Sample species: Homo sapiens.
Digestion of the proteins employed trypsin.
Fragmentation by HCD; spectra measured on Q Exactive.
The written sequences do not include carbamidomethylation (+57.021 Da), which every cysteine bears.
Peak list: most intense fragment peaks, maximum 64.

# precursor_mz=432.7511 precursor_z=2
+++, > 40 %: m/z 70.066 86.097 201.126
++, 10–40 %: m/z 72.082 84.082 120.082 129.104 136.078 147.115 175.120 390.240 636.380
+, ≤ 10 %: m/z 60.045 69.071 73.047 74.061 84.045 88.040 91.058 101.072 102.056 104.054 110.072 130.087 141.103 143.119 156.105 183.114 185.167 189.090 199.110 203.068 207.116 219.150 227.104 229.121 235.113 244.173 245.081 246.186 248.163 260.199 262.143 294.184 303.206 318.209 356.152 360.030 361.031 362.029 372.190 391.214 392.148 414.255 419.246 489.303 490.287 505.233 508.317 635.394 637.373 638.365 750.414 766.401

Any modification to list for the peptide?
No modification to report.

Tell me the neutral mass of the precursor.
Using (m/z − 1.00728) × 2, the mass is 863.488 Da.

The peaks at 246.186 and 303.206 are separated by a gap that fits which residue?
Difference 57.020, in line with glycine (G) (residue mass 57.021).

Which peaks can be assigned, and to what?
147.115  y1+ +K
246.186  y2+ +V
303.206  y3+ +G
390.240  y4+ +S
636.380  y6+ +FV
229.121  b2+ +DI
129.104  y1-H2O+
130.087  y1-NH3+
88.040  a1+
201.126  a2+
60.045  immonium S
72.082  immonium V
84.082  immonium K-NH3
86.097  immonium L/I
120.082  immonium F

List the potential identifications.
1) DIFVSGVK (99%)

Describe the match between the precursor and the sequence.
Calculated m/z: 432.7449; error: +14.3 ppm.

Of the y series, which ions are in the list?
y1, y2, y3, y4 and y6.

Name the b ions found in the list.
b2.